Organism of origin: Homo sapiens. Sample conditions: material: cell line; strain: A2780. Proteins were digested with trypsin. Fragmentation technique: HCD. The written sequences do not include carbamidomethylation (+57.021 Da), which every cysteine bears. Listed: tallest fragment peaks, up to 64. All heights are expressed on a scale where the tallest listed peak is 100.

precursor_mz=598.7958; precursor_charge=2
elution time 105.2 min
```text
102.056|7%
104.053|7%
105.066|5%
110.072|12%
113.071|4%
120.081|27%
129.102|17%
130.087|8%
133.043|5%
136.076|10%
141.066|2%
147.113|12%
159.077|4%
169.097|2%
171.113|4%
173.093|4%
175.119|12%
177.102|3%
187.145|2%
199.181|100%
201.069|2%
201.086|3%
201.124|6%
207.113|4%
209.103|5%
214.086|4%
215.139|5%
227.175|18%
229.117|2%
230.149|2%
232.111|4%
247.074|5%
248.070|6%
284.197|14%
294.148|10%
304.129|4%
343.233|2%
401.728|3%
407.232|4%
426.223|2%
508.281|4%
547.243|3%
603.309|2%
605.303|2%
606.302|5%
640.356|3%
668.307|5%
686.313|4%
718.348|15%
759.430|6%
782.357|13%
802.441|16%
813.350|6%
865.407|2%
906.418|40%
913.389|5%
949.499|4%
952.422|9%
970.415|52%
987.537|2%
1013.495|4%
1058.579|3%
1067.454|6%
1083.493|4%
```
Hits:
1) LIGMNCTLM[Oxidation]K	0.99
Calculated monoisotopic mass: 1195.5763 Da
Explained intensity: 59%
Protein's organism: Homo sapiens
Neutral mass: 1195.577 Da
Residues whose order the peaks leave open: none
Peak labels:
```text
102.056|7% [unknown]
104.053|7% [imm M]
105.066|5% [unknown]
110.072|12% [unknown]
113.071|4% [unknown]
120.081|27% [unknown]
129.102|17% [y(1)-H2O]
130.087|8% [y(1)-NH3]
133.043|5% [imm C(cam)]
136.076|10% [unknown]
141.066|2% [unknown]
147.113|12% [y(1)]
159.077|4% [unknown]
169.097|2% [unknown]
171.113|4% [internal IG]
173.093|4% [unknown]
175.119|12% [unknown]
177.102|3% [unknown]
187.145|2% [internal TL-CO]
199.181|100% [a(2)]
201.069|2% [unknown]
201.086|3% [unknown]
201.124|6% [unknown]
207.113|4% [unknown]
209.103|5% [unknown]
214.086|4% [unknown]
215.139|5% [internal TL]
227.175|18% [b(2)]
229.117|2% [unknown]
230.149|2% [y(2)-CH4SO]
232.111|4% [unknown]
247.074|5% [unknown]
248.070|6% [unknown]
284.197|14% [b(3)]
294.148|10% [y(2)]
304.129|4% [unknown]
343.233|2% [y(3)-CH4SO]
401.728|3% [unknown]
407.232|4% [y(3)]
426.223|2% [unknown]
508.281|4% [y(4)]
547.243|3% [unknown]
603.309|2% [unknown]
605.303|2% [unknown]
606.302|5% [unknown]
640.356|3% [unknown]
668.307|5% [y(5)]
686.313|4% [unknown]
718.348|15% [unknown]
759.430|6% [unknown]
782.357|13% [y(6)]
802.441|16% [unknown]
813.350|6% [unknown]
865.407|2% [unknown]
906.418|40% [y(8)-CH4SO]
913.389|5% [y(7)]
949.499|4% [unknown]
952.422|9% [unknown]
970.415|52% [y(8)]
987.537|2% [unknown]
1013.495|4% [unknown]
1058.579|3% [unknown]
1067.454|6% [unknown]
1083.493|4% [y(9)]
```